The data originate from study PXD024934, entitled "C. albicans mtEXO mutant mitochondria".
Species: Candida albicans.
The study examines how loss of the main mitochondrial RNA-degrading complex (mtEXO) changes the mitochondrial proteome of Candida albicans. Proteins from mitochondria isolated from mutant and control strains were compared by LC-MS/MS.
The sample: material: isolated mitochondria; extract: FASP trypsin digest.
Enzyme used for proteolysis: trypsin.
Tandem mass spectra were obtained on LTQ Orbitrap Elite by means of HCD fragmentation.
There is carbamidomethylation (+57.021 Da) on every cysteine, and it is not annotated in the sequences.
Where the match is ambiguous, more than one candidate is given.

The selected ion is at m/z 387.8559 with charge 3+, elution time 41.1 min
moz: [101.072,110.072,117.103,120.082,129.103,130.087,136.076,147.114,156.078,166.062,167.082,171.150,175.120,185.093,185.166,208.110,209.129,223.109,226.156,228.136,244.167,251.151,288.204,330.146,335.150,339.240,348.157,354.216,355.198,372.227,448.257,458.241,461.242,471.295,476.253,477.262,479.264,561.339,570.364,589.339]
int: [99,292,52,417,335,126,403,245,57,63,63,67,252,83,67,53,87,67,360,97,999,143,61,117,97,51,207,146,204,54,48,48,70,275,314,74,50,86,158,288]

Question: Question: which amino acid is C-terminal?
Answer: R, that is, arginine.

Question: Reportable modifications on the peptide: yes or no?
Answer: None.

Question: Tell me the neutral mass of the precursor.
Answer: Neutral mass: 1160.546 Da; formula: (m/z − 1.00728) × 3.

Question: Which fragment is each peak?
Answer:
ion	m/z
imm(H)	110.07
imm(Y)	136.08
y1	175.12
b2	251.15
y2	335.15
b4-H2O	461.24
b4	479.26

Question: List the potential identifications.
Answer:
  IHIDANYCR	98%
Probable co-eluting peptide: KPSYLVVQPK, charge 3, m/z 386.90; its peaks: y1 147.11, b2 226.16, y2 244.17, y3 372.23, y4 471.30, b4 476.25, y5 570.36